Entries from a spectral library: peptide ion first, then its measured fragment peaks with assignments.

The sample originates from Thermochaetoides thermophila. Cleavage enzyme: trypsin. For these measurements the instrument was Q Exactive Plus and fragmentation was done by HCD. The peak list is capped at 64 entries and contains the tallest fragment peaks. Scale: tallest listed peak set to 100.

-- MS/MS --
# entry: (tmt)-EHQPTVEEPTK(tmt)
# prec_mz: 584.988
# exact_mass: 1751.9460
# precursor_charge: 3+
110.071 19% = H immonium;
171.112 6% = int PT-CO;
173.470 6%;
181.097 7% = int PT-H2O;
199.107 6% = int PT;
204.134 9%;
230.170 5% = tag ion;
257.152 8%;
275.170 13%;
280.165 4%;
287.691 15% = y3++;
312.668 34% = b3++;
319.202 4%;
333.199 16%;
359.211 6% = b1+;
361.194 4% = b4++;
374.238 4%;
376.274 17% = y1+;
389.702 5%;
390.221 24%;
397.721 6%;
402.712 50% = b5-H2O++;
411.717 24% = b5++;
425.739 15%;
427.217 6% = int PTVE;
438.249 8%;
447.254 8%;
452.247 8% = b6-H2O++;
452.746 9% = b6-H2O++ 13C;
457.296 8%;
461.254 14% = b6++;
468.275 4% = a2+;
477.322 22% = y2+;
496.270 32% = b2+;
513.296 6%;
516.768 4% = b7-H2O++;
517.264 8% = b7-NH3++;
525.774 25% = b7++;
528.332 30%;
561.297 8%;
573.372 4%;
574.375 100% = y3+;
590.293 6% = b8++;
596.333 8% = a3+;
624.328 66% = b3+;
625.818 9%;
634.329 4%;
665.391 5%;
685.404 9% = y4-H2O+;
689.847 5%;
690.348 5%;
703.419 18% = y4+;
804.415 4% = b5-H2O+;
814.450 8% = y5-H2O+;
822.429 6% = b5+;
831.414 5%;
832.460 31% = y5+;
902.457 7%;
921.496 5% = b6+;
931.530 13% = y6+;
973.495 4%;
1032.573 4% = y7+;
1050.542 4% = b7+;
1179.583 7% = b8+
Estimated confidence: secure, 99%

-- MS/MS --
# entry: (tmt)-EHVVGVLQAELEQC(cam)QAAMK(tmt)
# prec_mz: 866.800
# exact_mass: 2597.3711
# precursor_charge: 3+
110.071 11% = H immonium;
136.076 7%;
173.469 16%;
200.102 8% = int QA;
230.170 24% = tag ion;
242.149 13% = int LQ;
243.133 9% = int EL;
248.180 18%;
289.096 14% = int QC(cam);
313.187 7% = int LQA;
329.145 12% = int QAE;
347.707 7% = b4++;
359.212 7% = b1+;
360.131 8% = int C(cam)QA;
376.218 54% = b5++;
376.275 79% = y1+;
400.127 11%;
411.755 32%;
425.752 60% = b6++;
442.228 10% = int LQAE;
482.294 31% = b7++;
489.357 6%;
490.807 15%;
496.271 34% = b2+;
507.315 71% = y2+;
524.267 10%;
532.326 9%;
546.323 71% = b8++;
567.344 9% = a3+;
578.352 100% = y3+;
581.842 66% = b9++;
595.339 46% = b3+;
599.807 8%;
613.805 10%;
632.364 7% = y4-NH3+;
646.363 81% = b10++;
649.389 92% = y4+;
694.407 52% = b4+;
702.905 15% = b11++;
745.311 21%;
751.429 44% = b5+;
760.423 20% = y5-NH3+;
767.426 20% = b12++;
776.441 6%;
777.449 52% = y5+;
801.852 17%;
822.507 15% = a6+;
833.438 7%;
850.498 90% = b6+;
937.479 67% = y6+;
963.582 58% = b7+;
1047.528 7%;
1048.512 18% = y7-NH3+;
1065.536 39% = y7+;
1089.540 6%;
1091.643 30% = b8+;
1162.679 19% = b9+;
1176.570 7% = y8-H2O+;
1177.554 8% = y8-NH3+;
1194.578 30% = y8+;
1260.691 7%;
1291.719 27% = b10+;
1307.663 12% = y9+;
1404.804 11% = b11+
Estimated confidence: secure, 99%

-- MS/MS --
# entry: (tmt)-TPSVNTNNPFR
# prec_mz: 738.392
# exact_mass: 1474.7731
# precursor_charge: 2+
110.071 4%;
133.042 4%;
173.149 8%;
173.465 21%;
175.119 12% = y1+;
175.156 3%;
176.159 4%;
229.166 3%;
230.157 3%;
230.170 52% = tag ion;
245.126 3% = int PF;
248.180 19%;
287.191 10%;
303.222 18% = a1+;
331.217 49% = b1+;
376.274 7%;
397.393 3%;
402.212 15% = y3-NH3+;
419.240 7% = y3+;
515.301 3% = b3+;
516.256 4% = y4-NH3+;
523.345 7%;
608.316 3%;
614.370 5% = b4+;
649.335 4%;
673.894 4%;
695.382 3%;
705.893 3%;
706.886 3%;
716.380 26%;
716.881 39%;
722.159 3%;
728.410 5% = b5+;
729.383 15% = prec-H2O++;
729.876 25% = prec-NH3++;
748.372 3% = y6+;
790.271 3%;
845.386 4% = y7-NH3+;
846.466 4%;
862.413 8% = y7+;
866.504 3%;
912.518 3%;
915.063 3%;
943.503 6% = b7+;
953.435 4%;
961.486 5% = y8+;
1040.525 3% = b8-NH3+;
1048.510 8% = y9+;
1057.550 15% = b8+;
1076.500 3%;
1125.913 3%;
1128.555 4%;
1145.566 100% = y10+;
1246.615 14%;
1274.644 6%;
1277.640 7%;
1283.619 3%;
1285.628 3%;
1301.650 5%;
1303.640 7%;
1317.652 7%;
1318.652 30%;
1320.658 29%;
1321.657 43%
Estimated confidence: secure, 99%

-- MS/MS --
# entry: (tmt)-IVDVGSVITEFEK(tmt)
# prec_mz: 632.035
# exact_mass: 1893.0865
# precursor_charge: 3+
102.054 5% = E immonium;
120.080 21% = F immonium;
136.075 7%;
149.539 6%;
149.546 12%;
149.552 19%;
149.560 22%;
149.566 13%;
149.573 7%;
173.471 8%;
186.112 6%;
197.128 12% = int IT-H2O;
203.103 9% = int TE-CO;
214.107 9%;
215.138 8% = int IT;
230.169 26% = tag ion;
231.097 14% = int TE;
248.180 6%;
269.149 23%;
285.179 9%;
296.196 6%;
328.149 20%;
343.254 10% = b1+;
376.274 100% = y1+;
382.233 5%;
391.733 11%;
441.233 7%;
441.268 8%;
456.291 5%;
463.306 5%;
473.328 6%;
475.342 7%;
487.306 5% = y2-H2O+;
489.358 13%;
505.317 56% = y2+;
507.315 20%;
539.338 20% = b3-H2O+;
557.347 35% = b3+;
557.840 5%;
620.399 14%;
638.405 7% = b4-H2O+;
652.385 83% = y3+;
656.417 16% = b4+;
659.464 5%;
673.443 25%;
713.439 28% = b5+;
748.447 9%;
753.431 15%;
763.415 8% = y4-H2O+;
772.478 8% = a6+;
779.084 6%;
781.427 44% = y4+;
782.459 76% = b6-H2O+;
800.470 89% = b6+;
805.478 22%;
831.513 5%;
869.497 6%;
871.547 12% = a7+;
881.532 28% = b7-H2O+;
882.469 73% = y5+;
899.538 78% = b7+;
995.560 12% = y6+;
1012.626 16% = b8+;
1095.654 5% = b9-H2O+
Estimated confidence: secure, 99%